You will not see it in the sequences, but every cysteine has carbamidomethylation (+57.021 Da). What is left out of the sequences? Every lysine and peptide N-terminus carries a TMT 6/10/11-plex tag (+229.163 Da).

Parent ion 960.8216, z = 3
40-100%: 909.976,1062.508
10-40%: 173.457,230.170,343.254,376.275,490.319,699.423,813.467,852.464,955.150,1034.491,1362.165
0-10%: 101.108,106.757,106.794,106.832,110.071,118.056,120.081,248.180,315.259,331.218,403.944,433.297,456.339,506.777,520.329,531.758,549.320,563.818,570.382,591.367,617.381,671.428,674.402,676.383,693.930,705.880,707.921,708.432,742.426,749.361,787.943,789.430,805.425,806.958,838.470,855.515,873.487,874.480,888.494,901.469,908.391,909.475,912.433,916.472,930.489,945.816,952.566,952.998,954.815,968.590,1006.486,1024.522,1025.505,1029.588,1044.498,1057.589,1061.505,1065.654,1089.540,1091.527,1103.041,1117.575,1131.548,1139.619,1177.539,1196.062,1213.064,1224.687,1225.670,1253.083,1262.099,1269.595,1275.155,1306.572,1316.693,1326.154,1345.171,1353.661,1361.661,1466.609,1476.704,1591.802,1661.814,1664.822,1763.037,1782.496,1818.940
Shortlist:
  LLNENPFKCEDPCEGENK (confident)
Molecular formula: C115[13C]12H201N28[15N]3O40S2 | Intensity explained: 65% | Bond coverage: 15 of 17 | Order not fixed by the main ion series: P6-F7, P12-C13
Fragment matches: 376.275 y1, 490.319 y2, 676.383 y4, 805.425 y5, 1062.508 y7, 531.758 y7++, 1177.539 y8, 1306.572 y9, 1466.609 y10, 912.433 y11++, 1034.491 y13++, 1091.527 y14++, 1213.064 y16++, 1269.595 y17++, 343.254 b1, 456.339 b2, 570.382 b3, 699.423 b4, 813.467 b5, 1057.589 b7, 707.921 b8++, 787.943 b9++, 852.464 b10++, 1818.940 b11, 909.976 b11++, 1103.041 b14++, 1131.548 b15++, 1196.062 b16++, 1253.083 b17++, 1044.498 y7-H2O, 901.469 b11-NH3++, 315.259 a1, 671.428 a4, 1029.588 a7, 954.815 prec-H2O+++, 955.150 prec-NH3+++, 1006.486 internal PFKCED, 120.081 Imm-F, 230.170 whole tag

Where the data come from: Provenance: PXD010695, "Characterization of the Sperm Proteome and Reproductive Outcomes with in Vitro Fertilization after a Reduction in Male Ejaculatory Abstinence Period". Species of origin: Homo sapiens. Sample details: material: sperm from semen; clinical group: normal. Proteolytic enzyme: trypsin. Tandem mass spectra were obtained on Orbitrap Fusion by means of HCD fragmentation.